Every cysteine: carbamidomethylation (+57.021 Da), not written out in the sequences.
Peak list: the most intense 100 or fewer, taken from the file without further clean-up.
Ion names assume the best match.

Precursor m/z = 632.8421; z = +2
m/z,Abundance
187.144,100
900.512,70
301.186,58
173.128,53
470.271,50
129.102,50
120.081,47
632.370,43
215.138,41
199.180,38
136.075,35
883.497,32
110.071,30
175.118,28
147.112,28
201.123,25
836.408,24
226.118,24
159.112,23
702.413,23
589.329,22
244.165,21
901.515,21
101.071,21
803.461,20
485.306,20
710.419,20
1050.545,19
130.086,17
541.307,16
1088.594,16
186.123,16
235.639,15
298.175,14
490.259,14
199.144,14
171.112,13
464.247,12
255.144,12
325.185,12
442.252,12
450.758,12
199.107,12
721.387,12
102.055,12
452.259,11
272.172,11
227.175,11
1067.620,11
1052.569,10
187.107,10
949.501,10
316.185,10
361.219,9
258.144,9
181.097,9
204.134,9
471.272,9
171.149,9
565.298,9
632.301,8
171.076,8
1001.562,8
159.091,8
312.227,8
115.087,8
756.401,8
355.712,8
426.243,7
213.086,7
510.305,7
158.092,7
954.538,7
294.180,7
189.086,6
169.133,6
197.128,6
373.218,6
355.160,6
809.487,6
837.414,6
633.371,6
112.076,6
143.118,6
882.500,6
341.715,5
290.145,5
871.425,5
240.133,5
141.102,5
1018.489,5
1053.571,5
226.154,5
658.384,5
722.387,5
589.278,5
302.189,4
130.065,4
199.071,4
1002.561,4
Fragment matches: y1-H2O 129.102, y1-NH3 130.086, immonium Y 136.075, y1 147.112, y2-H2O 186.123, y2-NH3 187.107, a2 187.144, b2-H2O 197.128, y2 204.134, b2 215.138, int(GVT-H2O) 240.133, int(GVT) 258.144, b3-H2O 298.175, y3 301.186, y3 isotope 302.189, b3 316.185, y4 464.247, y5 565.298, y7 721.387, y7 isotope 722.387, y8 836.408, y8 isotope 837.414, y9 949.501, y10 1050.545
Best match: TLTIDGVTYPGK (confident)
Modifications: none
Mass error: -1.1 ppm
Explained intensity: 32%
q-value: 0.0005
Neutral mass: 1263.670 Da
Termini: one end was not made by the enzyme
Order not shown by the fragments: T1-L2, G6-V7

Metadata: The enzyme used for digestion was trypsin. Run on Q Exactive HF-X.